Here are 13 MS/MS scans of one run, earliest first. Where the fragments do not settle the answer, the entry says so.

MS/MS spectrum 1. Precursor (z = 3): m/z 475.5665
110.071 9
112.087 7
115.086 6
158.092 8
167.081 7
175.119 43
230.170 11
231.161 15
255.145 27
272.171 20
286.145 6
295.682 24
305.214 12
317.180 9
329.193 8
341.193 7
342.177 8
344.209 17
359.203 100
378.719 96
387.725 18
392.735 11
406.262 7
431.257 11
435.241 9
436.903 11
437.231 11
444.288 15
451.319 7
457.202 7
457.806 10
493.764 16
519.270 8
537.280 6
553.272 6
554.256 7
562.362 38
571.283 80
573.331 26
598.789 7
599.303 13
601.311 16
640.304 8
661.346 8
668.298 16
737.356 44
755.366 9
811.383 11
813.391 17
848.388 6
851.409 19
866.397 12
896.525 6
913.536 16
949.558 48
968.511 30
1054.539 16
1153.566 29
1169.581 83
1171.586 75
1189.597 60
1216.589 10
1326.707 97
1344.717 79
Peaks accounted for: 175.119 (y1 +R) | 272.171 (y2 +P) | 359.203 (y3 +S) | 571.283 (y5 +PD) | 286.145 (y5++) | 231.161 (b1++ +(+304.21)-R) | 295.682 (b2++ +E) | 344.209 (b3++ +P) | 158.092 (y1-NH3) | 255.145 (y2-NH3) | 341.193 (y3-H2O) | 342.177 (y3-NH3) | 457.202 (y4-NH3) | 553.272 (y5-H2O) | 554.256 (y5-NH3) | 640.304 (y6-H3PO4) | 737.356 (y7-H3PO4) | 866.397 (y8-H3PO4) | 573.331 (b2-NH3) | 378.719 (b4-H3PO4++) | 968.511 (b6-H3PO4) | 562.362 (a2) | 112.087 (immonium R-NH3) | 305.214 (whole tag)
Best hit: (+304.21)-REPS(+79.97)PDSPR (99%)
Mods: a TMTpro tag on the N-terminus and phosphorylation on S4
Monoisotopic mass: 1423.6781 Da
Precursor mass error: -0.3 ppm
Matched intensity: 44%
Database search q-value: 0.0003
Residues the ladder does not order: P5-D6

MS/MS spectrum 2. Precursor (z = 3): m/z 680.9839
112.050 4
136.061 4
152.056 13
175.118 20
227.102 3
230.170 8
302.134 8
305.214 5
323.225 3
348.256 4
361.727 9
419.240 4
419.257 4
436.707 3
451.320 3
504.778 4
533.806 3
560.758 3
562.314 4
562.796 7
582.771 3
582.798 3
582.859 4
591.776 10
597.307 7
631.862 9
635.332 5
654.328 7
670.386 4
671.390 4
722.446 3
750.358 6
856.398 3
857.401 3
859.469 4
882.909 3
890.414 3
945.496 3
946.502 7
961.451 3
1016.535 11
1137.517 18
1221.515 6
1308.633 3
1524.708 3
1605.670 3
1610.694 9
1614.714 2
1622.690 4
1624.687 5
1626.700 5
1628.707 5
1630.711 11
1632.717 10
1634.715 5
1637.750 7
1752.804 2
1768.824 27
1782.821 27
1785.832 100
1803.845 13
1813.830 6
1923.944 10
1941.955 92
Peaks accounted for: 175.118 (y1 +R) | 722.446 (y3 +K(+304.21)D) | 361.727 (y3++) | 419.240 (y4++ +D) | 562.796 (y7++ +SAE) | 1622.690 (y11) | 419.257 (b1 +(+304.21)-N) | 635.332 (b3 +SE) | 750.358 (b4 +D) | 597.307 (y8-H3PO4++) | 1308.633 (y9-H3PO4) | 1524.708 (y11-H3PO4) | 1605.670 (y11-NH3) | 1221.515 (b9-H3PO4) | 305.214 (whole tag)
Best hit: (+304.21)-NSEDS(+79.97)SAEDK(+304.21)DR (90%); else (+304.21)-NSEDSS(+79.97)AEDK(+304.21)DR (5%)
The site of the modification is ambiguous.
Mods: a TMTpro tag on the N-terminus, phosphorylation on S5 and a TMTpro tag on K10
Monoisotopic mass: 2039.9294 Da
Precursor mass error: +0.2 ppm
Matched intensity: 15%
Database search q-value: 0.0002
Residues the ladder does not order: S2-E3, S6-E8, K10-D11

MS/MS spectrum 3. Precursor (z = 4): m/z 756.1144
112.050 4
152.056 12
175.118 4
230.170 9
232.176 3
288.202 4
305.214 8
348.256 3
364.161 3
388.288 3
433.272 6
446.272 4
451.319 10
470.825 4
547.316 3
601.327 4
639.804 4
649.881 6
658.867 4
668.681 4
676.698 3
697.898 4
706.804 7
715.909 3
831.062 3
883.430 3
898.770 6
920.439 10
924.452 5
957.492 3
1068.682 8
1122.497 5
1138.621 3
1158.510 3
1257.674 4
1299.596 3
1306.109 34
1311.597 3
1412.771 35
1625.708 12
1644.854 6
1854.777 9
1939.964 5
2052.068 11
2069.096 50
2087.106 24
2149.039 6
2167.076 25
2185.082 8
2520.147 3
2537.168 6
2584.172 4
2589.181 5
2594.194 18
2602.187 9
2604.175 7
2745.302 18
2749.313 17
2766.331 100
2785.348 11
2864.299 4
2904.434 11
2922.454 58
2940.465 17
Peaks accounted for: 451.319 (y1 +K(+304.21)) | 470.825 (y3++ +GK(+304.21)) | 649.881 (y6++ +NDE) | 2589.181 (y17) | 433.272 (b1 +(+304.21)-Q) | 547.316 (b2 +N) | 920.439 (b6) | 1122.497 (b8 +SD) | 639.804 (b9++ +R) | 1625.708 (b12-H3PO4) | 1854.777 (b14-H3PO4) | 305.214 (whole tag)
Best hit: (+304.21)-QNGSNDSDRYS(+79.97)DNDEGK(+304.21)K(+304.21) (85%)
Mods: a TMTpro tag on the N-terminus, phosphorylation on S11, a TMTpro tag on K17 and a TMTpro tag on K18
Monoisotopic mass: 3020.4294 Da
Precursor mass error: -0.3 ppm
Matched intensity: 12%
Residues the ladder does not order: G3-D6, S7-D8, Y10-D12, N13-E15, G16-K17

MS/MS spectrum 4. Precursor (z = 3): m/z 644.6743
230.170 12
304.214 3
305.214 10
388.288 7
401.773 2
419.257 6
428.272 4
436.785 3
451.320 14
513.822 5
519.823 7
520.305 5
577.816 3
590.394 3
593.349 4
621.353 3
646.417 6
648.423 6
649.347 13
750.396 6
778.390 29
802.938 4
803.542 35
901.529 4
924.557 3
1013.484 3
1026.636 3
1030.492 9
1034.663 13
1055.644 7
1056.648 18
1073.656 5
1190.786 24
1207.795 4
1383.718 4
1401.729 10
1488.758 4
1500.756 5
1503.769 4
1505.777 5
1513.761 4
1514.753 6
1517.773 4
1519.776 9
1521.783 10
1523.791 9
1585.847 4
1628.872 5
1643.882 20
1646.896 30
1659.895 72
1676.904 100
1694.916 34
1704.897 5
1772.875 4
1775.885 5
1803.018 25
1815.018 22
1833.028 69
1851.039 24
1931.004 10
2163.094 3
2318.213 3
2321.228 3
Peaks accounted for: 451.320 (y1 +K(+304.21)) | 304.214 (y2++ +R) | 803.542 (y4 +PV) | 577.816 (y7++ +PSS(+79.97)) | 1513.761 (y10 +TEE) | 419.257 (b1 +(+304.21)-N) | 520.305 (b2 +T) | 649.347 (b3 +E) | 778.390 (b4 +E) | 590.394 (y2-NH3) | 436.785 (y5-H3PO4++) | 1056.648 (y7-H3PO4) | 593.349 (y8-H3PO4++) | 1383.718 (b10-H3PO4) | 621.353 (a3) | 750.396 (a4) | 305.214 (whole tag) | 1514.753 (y10 isotope)
Best hit: (+304.21)-NTEEPSS(+79.97)PVRK(+304.21) (98%)
Mods: a TMTpro tag on the N-terminus, phosphorylation on S7 and a TMTpro tag on K11
Monoisotopic mass: 1931.0011 Da
Precursor mass error: +0.0 ppm
Matched intensity: 21%
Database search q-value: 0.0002
Residues the ladder does not order: P5-S7, P8-V9

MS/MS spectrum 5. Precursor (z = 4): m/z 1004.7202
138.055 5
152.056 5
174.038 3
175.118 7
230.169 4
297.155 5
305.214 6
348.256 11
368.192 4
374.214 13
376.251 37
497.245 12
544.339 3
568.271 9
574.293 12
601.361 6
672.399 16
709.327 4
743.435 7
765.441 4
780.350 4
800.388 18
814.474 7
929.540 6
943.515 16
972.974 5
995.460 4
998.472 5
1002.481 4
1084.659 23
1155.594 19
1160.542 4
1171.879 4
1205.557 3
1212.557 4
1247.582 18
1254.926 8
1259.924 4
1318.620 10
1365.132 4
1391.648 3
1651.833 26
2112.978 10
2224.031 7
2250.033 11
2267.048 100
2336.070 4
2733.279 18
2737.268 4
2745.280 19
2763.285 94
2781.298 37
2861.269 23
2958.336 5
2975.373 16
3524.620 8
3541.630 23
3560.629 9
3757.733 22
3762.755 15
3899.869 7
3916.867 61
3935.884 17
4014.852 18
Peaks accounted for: 175.118 (y1 +R) | 374.214 (y4 +AAG) | 574.293 (y6 +AE) | 800.388 (y8 +PE) | 1002.481 (y10 +TT) | 1160.542 (y12 +GT) | 1247.582 (y13 +S) | 1318.620 (y14 +A) | 2112.978 (y21) | 2267.048 (y23 +PG) | 2861.269 (y28) | 376.251 (b1 +(+304.21)-A) | 544.339 (b3 +PA) | 601.361 (b4 +G) | 672.399 (b5 +A) | 743.435 (b6 +A) | 814.474 (b7 +A) | 943.515 (b8 +E) | 1155.594 (b10 +PD) | 1171.879 (b33+++) | 780.350 (y16-NH3++) | 2250.033 (y23-NH3) | 2336.070 (y24-H3PO4) | 2763.285 (y28-H3PO4) | 2975.373 (y30-H3PO4) | 1651.833 (b15-H3PO4) | 348.256 (a1) | 297.155 (internal PAGA) | 368.192 (internal PAGAA) | 305.214 (whole tag)
Best hit: (+304.21)-APAGAAAEPDPSRSS(+79.97)PGPGPREEEASGTTTPEAEAAGR (90%); else (+304.21)-APAGAAAEPDPS(+79.97)RSSPGPGPREEEASGTTTPEAEAAGR (5%)
The site of the modification is ambiguous.
Mods: a TMTpro tag on the N-terminus and phosphorylation on S15
Monoisotopic mass: 4014.8517 Da
Precursor mass error: -0.0 ppm
Matched intensity: 57%
Residues the ladder does not order: P2-A3, P9-D10, P11-S15, P16-G17, P18-E24, G27-T28, P31-E32, A35-G37

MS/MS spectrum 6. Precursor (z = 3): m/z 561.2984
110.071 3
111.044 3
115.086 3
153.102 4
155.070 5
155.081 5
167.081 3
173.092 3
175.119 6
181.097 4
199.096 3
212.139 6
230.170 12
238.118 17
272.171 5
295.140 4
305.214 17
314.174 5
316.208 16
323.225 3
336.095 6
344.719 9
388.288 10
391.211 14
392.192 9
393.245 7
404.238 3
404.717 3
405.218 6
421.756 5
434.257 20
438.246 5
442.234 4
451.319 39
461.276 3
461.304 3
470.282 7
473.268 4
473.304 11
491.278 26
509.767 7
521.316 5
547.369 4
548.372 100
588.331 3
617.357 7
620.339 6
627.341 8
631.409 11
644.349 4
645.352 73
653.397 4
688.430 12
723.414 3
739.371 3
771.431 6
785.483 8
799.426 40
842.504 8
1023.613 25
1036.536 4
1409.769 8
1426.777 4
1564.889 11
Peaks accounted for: 451.319 (y1 +K(+304.21)) | 548.372 (y2 +P) | 442.234 (y5++ +PGT(+79.97)) | 434.257 (b1 +(+304.21)-E) | 491.278 (b2 +G) | 588.331 (b3 +P) | 645.352 (b4 +G) | 799.426 (b6 +PG) | 631.409 (y3-H3PO4) | 316.208 (y3-H3PO4++) | 688.430 (y4-H3PO4) | 344.719 (y4-H3PO4++) | 785.483 (y5-H3PO4) | 393.245 (y5-H3PO4++) | 842.504 (y6-H3PO4) | 421.756 (y6-H3PO4++) | 470.282 (y7-H3PO4++) | 473.268 (b2-H2O) | 627.341 (b4-H2O) | 1036.536 (b9-H3PO4) | 617.357 (a4) | 771.431 (a6) | 155.081 (internal GP) | 336.095 (internal PGT(+79.97)) | 305.214 (whole tag)
Best hit: (+304.21)-EGPGPGPGT(+79.97)PK(+304.21) (99%)
Mods: a TMTpro tag on the N-terminus, phosphorylation on T9 and a TMTpro tag on K11
Monoisotopic mass: 1680.8733 Da
Precursor mass error: +0.0 ppm
Matched intensity: 65%
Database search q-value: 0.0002
Residues the ladder does not order: P5-G6, P7-T9

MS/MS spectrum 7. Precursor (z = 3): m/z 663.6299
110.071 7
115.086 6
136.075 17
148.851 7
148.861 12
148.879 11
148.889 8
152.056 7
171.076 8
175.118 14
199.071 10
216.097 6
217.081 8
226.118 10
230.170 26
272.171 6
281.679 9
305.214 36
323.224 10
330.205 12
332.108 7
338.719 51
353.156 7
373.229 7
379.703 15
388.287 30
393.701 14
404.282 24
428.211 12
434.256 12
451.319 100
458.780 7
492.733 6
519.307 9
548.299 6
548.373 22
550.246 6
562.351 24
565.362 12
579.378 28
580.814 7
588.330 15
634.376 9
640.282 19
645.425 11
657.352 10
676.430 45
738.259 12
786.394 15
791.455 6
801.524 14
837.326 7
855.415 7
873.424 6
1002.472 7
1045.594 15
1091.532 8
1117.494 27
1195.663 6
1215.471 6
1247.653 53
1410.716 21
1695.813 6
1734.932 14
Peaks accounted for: 451.319 (y1 +K(+304.21)) | 579.378 (y2 +Q) | 676.430 (y3 +P) | 338.719 (y3++) | 791.455 (y4 +D) | 404.282 (b1 +(+304.21)-V) | 562.351 (y2-NH3) | 281.679 (y2-NH3++) | 330.205 (y3-NH3++) | 588.330 (b3-H3PO4) | 1215.471 (b8-H3PO4) | 332.108 (internal SED) | 305.214 (whole tag)
Best hit: (+304.21)-VS(+79.97)DS(+79.97)ESEDPQK(+304.21) (45%); else (+304.21)-VS(+79.97)DSES(+79.97)EDPQK(+304.21) (40%); else (+304.21)-VSDS(+79.97)ES(+79.97)EDPQK(+304.21) (10%)
The site of the modification is ambiguous.

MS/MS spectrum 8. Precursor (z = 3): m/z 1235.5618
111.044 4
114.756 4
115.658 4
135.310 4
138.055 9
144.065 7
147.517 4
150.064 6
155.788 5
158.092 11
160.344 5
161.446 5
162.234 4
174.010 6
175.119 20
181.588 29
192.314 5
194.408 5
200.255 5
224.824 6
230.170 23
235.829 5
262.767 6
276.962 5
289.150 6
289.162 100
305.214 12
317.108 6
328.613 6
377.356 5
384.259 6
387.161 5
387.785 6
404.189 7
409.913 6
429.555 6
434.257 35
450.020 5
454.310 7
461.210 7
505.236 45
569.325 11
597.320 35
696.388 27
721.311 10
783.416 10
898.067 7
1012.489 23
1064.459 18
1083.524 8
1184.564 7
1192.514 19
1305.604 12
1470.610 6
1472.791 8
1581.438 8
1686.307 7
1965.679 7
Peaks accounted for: 175.119 (y1 +R) | 289.162 (y3 +GG) | 404.189 (y4 +D) | 505.236 (y5 +T) | 721.311 (y7 +TD) | 1064.459 (y10 +SQQ) | 1192.514 (y11 +Q) | 1305.604 (y12 +L) | 434.257 (b1 +(+304.21)-E) | 597.320 (b2 +Y) | 696.388 (b3 +V) | 783.416 (b4 +S) | 1012.489 (b6 +ND) | 1083.524 (b7 +A) | 1184.564 (b8 +T) | 158.092 (y1-NH3) | 387.161 (y4-NH3) | 569.325 (a2) | 317.108 (internal SND) | 305.214 (whole tag)
Best hit: (+304.21)-EYVSNDATQS(+79.97)DDEEK(+304.21)LQSQQTDTDGGR (90%); else (+304.21)-EYVSNDAT(+79.97)QSDDEEK(+304.21)LQSQQTDTDGGR (10%)
The site of the modification is ambiguous.
Mods: a TMTpro tag on the N-terminus, phosphorylation on S10 and a TMTpro tag on K15
Monoisotopic mass: 3703.6620 Da
Precursor mass error: +0.4 ppm
Matched intensity: 62%
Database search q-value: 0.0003
Residues the ladder does not order: N5-D6, Q9-K15, S18-Q20, T21-D22

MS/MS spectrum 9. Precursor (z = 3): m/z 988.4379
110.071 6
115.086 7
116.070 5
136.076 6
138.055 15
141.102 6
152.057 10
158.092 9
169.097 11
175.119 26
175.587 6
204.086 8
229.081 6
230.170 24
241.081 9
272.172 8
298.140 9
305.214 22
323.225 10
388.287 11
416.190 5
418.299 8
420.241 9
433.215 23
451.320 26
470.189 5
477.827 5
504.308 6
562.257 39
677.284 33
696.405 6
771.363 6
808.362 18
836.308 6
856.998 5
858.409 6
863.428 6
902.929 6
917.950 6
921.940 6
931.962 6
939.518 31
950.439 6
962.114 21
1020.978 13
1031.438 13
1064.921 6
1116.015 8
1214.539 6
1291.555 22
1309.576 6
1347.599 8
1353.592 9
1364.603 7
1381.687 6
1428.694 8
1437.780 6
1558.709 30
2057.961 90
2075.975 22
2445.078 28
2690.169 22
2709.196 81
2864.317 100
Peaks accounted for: 175.119 (y1 +R) | 433.215 (y5) | 562.257 (y6 +E) | 677.284 (y7 +D) | 420.241 (b1 +(+304.21)-D) | 808.362 (b5) | 917.950 (b15++) | 158.092 (y1-NH3) | 416.190 (y5-NH3) | 1031.438 (y11-H3PO4) | 1291.555 (y13-H3PO4) | 1558.709 (y16-H3PO4) | 921.940 (y19-H3PO4++) | 2057.961 (y21-H3PO4) | 136.076 (immonium Y) | 305.214 (whole tag)
Best hit: (+304.21)-DSEGDSQGARPGLPYGLS(+79.97)DDESGGGR (90%)
Mods: a TMTpro tag on the N-terminus and phosphorylation on S18
Monoisotopic mass: 2962.2903 Da
Precursor mass error: +0.5 ppm
Matched intensity: 36%
Residues the ladder does not order: S2-D5, S6-Y15, G16-D19, S22-G25

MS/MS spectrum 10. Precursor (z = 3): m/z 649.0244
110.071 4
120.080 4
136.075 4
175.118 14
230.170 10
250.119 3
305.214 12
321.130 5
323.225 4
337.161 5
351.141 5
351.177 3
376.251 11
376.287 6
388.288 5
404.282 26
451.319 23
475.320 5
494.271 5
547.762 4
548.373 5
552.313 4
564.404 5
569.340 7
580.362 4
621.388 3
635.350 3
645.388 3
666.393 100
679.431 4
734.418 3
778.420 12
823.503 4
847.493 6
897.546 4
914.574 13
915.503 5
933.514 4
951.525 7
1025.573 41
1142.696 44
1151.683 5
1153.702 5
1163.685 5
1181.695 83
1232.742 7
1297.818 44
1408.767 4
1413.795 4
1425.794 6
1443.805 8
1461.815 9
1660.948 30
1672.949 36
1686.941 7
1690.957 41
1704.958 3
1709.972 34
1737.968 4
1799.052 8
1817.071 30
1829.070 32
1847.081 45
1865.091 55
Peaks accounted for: 175.118 (y1 +R) | 569.340 (y5) | 666.393 (y6 +P) | 404.282 (b1 +(+304.21)-V) | 645.388 (b4 +PGS) | 914.574 (b6 +LR) | 552.313 (y5-NH3) | 933.514 (y9-H3PO4) | 1443.805 (y14-H3PO4) | 897.546 (b6-NH3) | 1181.695 (b9-H3PO4) | 376.287 (a1) | 305.214 (whole tag)
Best hit: (+304.21)-VPGSLRPST(+79.97)PPPLSR (65%); else (+304.21)-VPGSLRPS(+79.97)TPPPLSR (20%)
The site of the modification is ambiguous.

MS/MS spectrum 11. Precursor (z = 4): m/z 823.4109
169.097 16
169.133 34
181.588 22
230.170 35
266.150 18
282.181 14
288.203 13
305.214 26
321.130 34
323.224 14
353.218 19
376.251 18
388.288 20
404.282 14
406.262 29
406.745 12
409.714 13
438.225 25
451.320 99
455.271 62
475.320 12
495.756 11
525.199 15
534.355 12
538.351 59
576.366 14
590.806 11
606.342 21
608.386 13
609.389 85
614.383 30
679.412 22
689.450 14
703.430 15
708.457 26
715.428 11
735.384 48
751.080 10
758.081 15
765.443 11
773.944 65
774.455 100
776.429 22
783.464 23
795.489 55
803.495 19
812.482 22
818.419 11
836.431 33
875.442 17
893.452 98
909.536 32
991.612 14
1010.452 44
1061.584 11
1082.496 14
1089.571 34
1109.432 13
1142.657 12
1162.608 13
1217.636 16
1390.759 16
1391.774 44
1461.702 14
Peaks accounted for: 451.320 (y1 +K(+304.21)) | 538.351 (y2 +S) | 609.389 (y3 +A) | 708.457 (y4 +V) | 795.489 (y5 +S) | 991.612 (y7 +PV) | 376.251 (b1 +(+304.21)-A) | 606.342 (b3 +TE) | 735.384 (b4 +E) | 836.431 (b5 +T) | 893.452 (b6 +G) | 1089.571 (b8 +PV) | 1217.636 (b9 +Q) | 818.419 (b5-H2O) | 875.442 (b6-H2O) | 1061.584 (a8) | 305.214 (whole tag)
Best hit: (+304.21)-ATEETGPVQSGQANC(+57.02)QGLS(+79.97)PVSVASK(+304.21) (75%); else (+304.21)-ATEETGPVQS(+79.97)GQANC(+57.02)QGLSPVSVASK(+304.21) (20%)
The site of the modification is ambiguous.

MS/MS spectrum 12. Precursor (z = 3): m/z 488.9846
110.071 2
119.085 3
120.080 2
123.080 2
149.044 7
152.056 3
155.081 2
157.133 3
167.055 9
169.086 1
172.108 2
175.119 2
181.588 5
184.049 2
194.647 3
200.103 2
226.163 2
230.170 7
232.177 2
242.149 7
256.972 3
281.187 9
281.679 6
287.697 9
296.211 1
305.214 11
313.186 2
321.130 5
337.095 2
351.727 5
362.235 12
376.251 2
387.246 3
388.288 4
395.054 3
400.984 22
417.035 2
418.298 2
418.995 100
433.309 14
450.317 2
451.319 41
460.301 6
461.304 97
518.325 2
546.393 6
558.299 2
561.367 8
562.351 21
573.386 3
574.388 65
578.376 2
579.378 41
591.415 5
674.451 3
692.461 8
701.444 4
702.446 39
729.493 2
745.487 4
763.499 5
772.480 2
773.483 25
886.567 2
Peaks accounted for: 451.319 (y1 +K(+304.21)) | 226.163 (y1++) | 579.378 (y2 +Q) | 692.461 (y3 +I) | 763.499 (y4 +A) | 362.235 (b1 +(+304.21)-G) | 461.304 (b2 +V) | 574.388 (b3 +I) | 702.446 (b4 +Q) | 773.483 (b5 +A) | 886.567 (b6 +I) | 561.367 (y2-H2O) | 562.351 (y2-NH3) | 281.679 (y2-NH3++) | 674.451 (y3-H2O) | 745.487 (y4-H2O) | 433.309 (a2) | 546.393 (a3) | 172.108 (internal QA-CO) | 200.103 (internal QA) | 242.149 (internal IQ) | 313.186 (internal IQA) | 305.214 (whole tag)
Best hit: (+304.21)-GVIQAIQK(+304.21) (99%)
Mods: a TMTpro tag on the N-terminus and a TMTpro tag on K8
Monoisotopic mass: 1463.9321 Da
Precursor mass error: -0.1 ppm
Matched intensity: 62%
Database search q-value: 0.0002
Residues the ladder does not order: none

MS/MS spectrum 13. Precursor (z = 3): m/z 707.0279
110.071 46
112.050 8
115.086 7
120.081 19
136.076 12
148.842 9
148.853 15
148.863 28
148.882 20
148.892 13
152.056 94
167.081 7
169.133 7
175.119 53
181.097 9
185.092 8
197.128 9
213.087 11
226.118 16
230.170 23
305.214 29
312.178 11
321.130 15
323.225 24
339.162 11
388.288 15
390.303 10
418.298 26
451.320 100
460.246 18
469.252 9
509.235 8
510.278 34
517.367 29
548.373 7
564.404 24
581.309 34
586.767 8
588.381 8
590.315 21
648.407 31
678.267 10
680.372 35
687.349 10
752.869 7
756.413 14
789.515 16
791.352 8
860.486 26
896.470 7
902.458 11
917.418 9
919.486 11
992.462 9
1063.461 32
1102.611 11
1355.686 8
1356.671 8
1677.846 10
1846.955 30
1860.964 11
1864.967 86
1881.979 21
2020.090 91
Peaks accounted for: 175.119 (y1 +R) | 312.178 (y2 +H) | 510.278 (y4 +PT) | 509.235 (y8++) | 418.298 (b1 +(+304.21)-I) | 517.367 (b2 +V) | 648.407 (b3 +M) | 860.486 (b5 +PD) | 1102.611 (b7 +LE) | 919.486 (y8-H3PO4) | 460.246 (y8-H3PO4++) | 581.309 (y10-H3PO4++) | 687.349 (y12-H3PO4++) | 752.869 (y13-H3PO4++) | 756.413 (b11-H3PO4++) | 390.303 (a1) | 110.071 (immonium H) | 305.214 (whole tag)
Best hit: (+304.21)-IVMPDLEPSRS(+79.97)PTHR (90%); else (+304.21)-IVMPDLEPS(+79.97)RSPTHR (5%)
The site of the modification is ambiguous.
Mods: a TMTpro tag on the N-terminus and phosphorylation on S11
Monoisotopic mass: 2118.0618 Da
Precursor mass error: +0.0 ppm
Matched intensity: 30%
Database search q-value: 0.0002
Residues the ladder does not order: P4-D5, L6-E7, P8-S11, P12-T13

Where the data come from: Organism(s): Mus musculus. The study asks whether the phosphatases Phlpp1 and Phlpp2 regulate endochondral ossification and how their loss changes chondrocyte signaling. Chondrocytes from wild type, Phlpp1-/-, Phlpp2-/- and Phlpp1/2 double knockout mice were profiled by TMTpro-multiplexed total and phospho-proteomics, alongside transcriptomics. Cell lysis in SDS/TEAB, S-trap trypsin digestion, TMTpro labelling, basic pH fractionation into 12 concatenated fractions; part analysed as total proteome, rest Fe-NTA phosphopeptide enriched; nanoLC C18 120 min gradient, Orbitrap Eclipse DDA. Recorded for this sample: material: chondrocytes; extract: phosphopeptide enriched (Fe-NTA); fraction: 04. Proteins were subjected to digestion with trypsin.